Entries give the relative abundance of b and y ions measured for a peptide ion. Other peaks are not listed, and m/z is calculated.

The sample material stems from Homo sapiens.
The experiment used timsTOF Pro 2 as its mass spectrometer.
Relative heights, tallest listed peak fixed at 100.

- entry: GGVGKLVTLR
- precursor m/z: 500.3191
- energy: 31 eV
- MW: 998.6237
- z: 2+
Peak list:
m=271.140 i=8 (b4)
m=288.203 i=16 (y2)
m=389.251 i=30 (y3)
m=399.235 i=16 (b5)
m=488.319 i=53 (y4)
m=512.319 i=9 (b6)
m=601.403 i=100 (y5)
m=611.388 i=12 (b7)
m=712.435 i=8 (b8)
m=729.498 i=13 (y6)
m=786.520 i=26 (y7)
m=885.588 i=8 (y8)
m=942.609 i=9 (y9)
$$$$

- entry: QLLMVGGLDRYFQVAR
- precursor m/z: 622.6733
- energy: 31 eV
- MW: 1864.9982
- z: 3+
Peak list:
m=612.828 i=10 (y10(2+))
m=641.339 i=54 (y11(2+))
m=690.873 i=100 (y12(2+))
m=756.393 i=32 (y13(2+))
m=812.935 i=20 (y14(2+))
$$$$

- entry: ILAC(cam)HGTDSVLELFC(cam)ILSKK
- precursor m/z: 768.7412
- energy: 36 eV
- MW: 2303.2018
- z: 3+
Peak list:
m=362.240 i=36 (y3)
m=448.257 i=67 (y7(2+))
m=527.753 i=100 (b10(2+))
m=569.320 i=16 (y9(2+))
m=584.295 i=17 (b11(2+))
m=778.893 i=21 (b14(2+))
m=895.507 i=19 (y7)
m=955.430 i=24 (b9)
m=1004.006 i=56 (y17(2+))
m=1008.591 i=52 (y8)
m=1167.583 i=70 (b11)
m=1250.718 i=17 (y10)
$$$$

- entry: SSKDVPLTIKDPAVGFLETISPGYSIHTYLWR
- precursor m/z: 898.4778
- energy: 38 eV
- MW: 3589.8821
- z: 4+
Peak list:
m=418.193 i=39 (b4)
m=438.230 i=28 (y6(2+))
m=517.262 i=82 (b5)
m=592.830 i=54 (b11(2+))
m=614.314 i=11 (b6)
m=637.346 i=12 (y4)
m=648.330 i=30 (y10(2+))
m=696.857 i=11 (y11(2+))
m=726.409 i=28 (b14(2+))
m=727.398 i=26 (b7)
m=738.393 i=27 (y5)
m=740.373 i=43 (y12(2+))
m=828.454 i=71 (b16(2+))
m=875.452 i=27 (y6)
m=949.517 i=51 (b18(2+))
m=968.502 i=30 (y16(2+))
m=988.536 i=29 (y7)
m=1000.041 i=11 (b19(2+))
m=1070.547 i=30 (y18(2+))
m=1075.568 i=39 (y8)
m=1100.099 i=100 (b21(2+))
m=1120.081 i=29 (y19(2+))
m=1155.599 i=49 (y20(2+))
m=1238.632 i=11 (y9)
m=1392.706 i=13 (y11)
m=1693.870 i=12 (y14)
$$$$

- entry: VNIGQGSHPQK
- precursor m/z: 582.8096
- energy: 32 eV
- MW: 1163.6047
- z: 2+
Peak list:
m=327.203 i=54 (b3)
m=372.224 i=60 (y3)
m=509.283 i=32 (y4)
m=596.315 i=46 (y5)
m=653.337 i=30 (y6)
m=656.336 i=32 (b7)
m=781.395 i=30 (y7)
m=838.417 i=100 (y8)
m=951.501 i=26 (y9)
m=1065.544 i=10 (y10)
$$$$

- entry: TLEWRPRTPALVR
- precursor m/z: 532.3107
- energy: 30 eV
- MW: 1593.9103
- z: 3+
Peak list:
m=274.187 i=33 (y2)
m=278.184 i=95 (y5(2+))
m=455.285 i=60 (y8(2+))
m=470.262 i=16 (b7(2+))
m=555.361 i=41 (y5)
m=604.830 i=76 (b10(2+))
m=626.375 i=46 (y10(2+))
m=656.409 i=41 (y6)
m=661.372 i=100 (b11(2+))
m=686.362 i=32 (b5)
m=690.897 i=42 (y11(2+))
$$$$

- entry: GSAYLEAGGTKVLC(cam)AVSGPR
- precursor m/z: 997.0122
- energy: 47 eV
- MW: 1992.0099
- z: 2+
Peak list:
m=379.161 i=21 (b4)
m=416.225 i=47 (y4)
m=492.245 i=76 (b5)
m=515.294 i=100 (y5)
m=586.331 i=41 (y6)
m=621.288 i=36 (b6)
m=692.325 i=17 (b7)
m=746.361 i=53 (y7)
m=749.346 i=17 (b8)
m=806.368 i=17 (b9)
m=859.445 i=19 (y8)
m=958.514 i=19 (y9)
m=1035.510 i=76 (b11)
m=1086.609 i=40 (y10)
m=1134.579 i=50 (b12)
m=1187.656 i=81 (y11)
m=1244.678 i=17 (y12)
m=1247.663 i=40 (b13)
m=1301.699 i=45 (y13)
m=1372.737 i=81 (y14)
m=1501.779 i=19 (y15)
m=1577.799 i=74 (b16)
$$$$

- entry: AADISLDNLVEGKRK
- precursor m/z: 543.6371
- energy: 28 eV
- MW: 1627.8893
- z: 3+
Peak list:
m=258.108 i=31 (b3)
m=303.214 i=17 (y2)
m=358.724 i=29 (y6(2+))
m=415.266 i=24 (y7(2+))
m=472.288 i=29 (y8(2+))
m=488.330 i=25 (y4)
m=529.801 i=38 (y9(2+))
m=586.343 i=29 (y10(2+))
m=617.373 i=67 (y5)
m=629.859 i=100 (y11(2+))
m=686.401 i=17 (y12(2+))
m=716.441 i=33 (y6)
m=743.915 i=37 (y13(2+))
m=829.525 i=14 (y7)
m=943.568 i=33 (y8)
m=1058.595 i=33 (y9)
m=1171.679 i=33 (y10)
m=1258.711 i=14 (y11)
$$$$

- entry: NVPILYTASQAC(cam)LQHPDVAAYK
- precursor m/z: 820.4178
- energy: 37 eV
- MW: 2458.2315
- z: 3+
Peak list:
m=311.171 i=95 (b3)
m=381.213 i=18 (y3)
m=424.255 i=82 (b4)
m=452.250 i=17 (y4)
m=537.340 i=37 (b5)
m=551.319 i=58 (y5)
m=686.838 i=100 (y12(2+))
m=700.403 i=52 (b6)
m=763.398 i=38 (y7)
m=794.383 i=18 (y14(2+))
m=829.901 i=85 (y15(2+))
m=872.488 i=18 (b8)
m=880.425 i=22 (y16(2+))
m=900.457 i=42 (y8)
m=961.957 i=80 (y17(2+))
m=1018.499 i=87 (y18(2+))
m=1075.539 i=20 (b20(2+))
m=1123.567 i=55 (y20(2+))
m=1372.668 i=88 (y12)
$$$$

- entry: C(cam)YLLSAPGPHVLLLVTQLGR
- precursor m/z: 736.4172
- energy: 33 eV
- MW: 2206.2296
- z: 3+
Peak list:
m=324.101 i=100 (b2)
m=437.185 i=33 (b3)
m=550.269 i=61 (b4)
m=574.331 i=27 (y5)
m=598.300 i=13 (b11(2+))
m=637.301 i=54 (b5)
m=673.399 i=54 (y6)
m=750.456 i=29 (y14(2+))
m=785.975 i=64 (y15(2+))
m=786.483 i=47 (y7)
m=805.391 i=29 (b7)
m=829.491 i=15 (y16(2+))
m=886.033 i=69 (y17(2+))
m=899.567 i=14 (y8)
m=942.575 i=79 (y18(2+))
m=1024.107 i=91 (y19(2+))
$$$$

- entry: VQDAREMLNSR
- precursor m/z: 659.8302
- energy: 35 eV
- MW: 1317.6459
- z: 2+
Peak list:
m=343.161 i=54 (b3)
m=376.194 i=88 (y3)
m=489.278 i=79 (y4)
m=570.299 i=44 (b5)
m=620.318 i=94 (y5)
m=699.342 i=27 (b6)
m=749.361 i=67 (y6)
m=1057.510 i=48 (b9)
m=1144.542 i=100 (b10)
$$$$

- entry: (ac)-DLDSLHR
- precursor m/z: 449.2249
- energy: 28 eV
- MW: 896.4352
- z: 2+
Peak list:
m=312.178 i=43 (y2)
m=425.262 i=29 (y3)
m=512.294 i=100 (y4)
m=586.272 i=6 (b5)
m=627.321 i=40 (y5)
m=740.405 i=14 (y6)
$$$$

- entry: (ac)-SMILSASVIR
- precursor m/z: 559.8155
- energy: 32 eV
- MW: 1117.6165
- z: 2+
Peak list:
m=261.090 i=89 (b2)
m=374.174 i=100 (b3)
m=387.271 i=30 (y3)
m=474.303 i=18 (y4)
m=487.258 i=19 (b4)
m=545.341 i=46 (y5)
m=632.373 i=82 (y6)
m=745.457 i=68 (y7)
m=858.541 i=59 (y8)
$$$$

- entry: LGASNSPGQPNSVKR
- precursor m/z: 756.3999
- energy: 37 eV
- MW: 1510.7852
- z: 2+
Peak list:
m=530.257 i=15 (b6)
m=603.357 i=9 (y5)
m=700.410 i=100 (y6)
m=812.390 i=33 (b9)
m=885.490 i=7 (y8)
m=982.543 i=40 (y9)
m=1069.575 i=17 (y10)
m=1183.618 i=9 (y11)
$$$$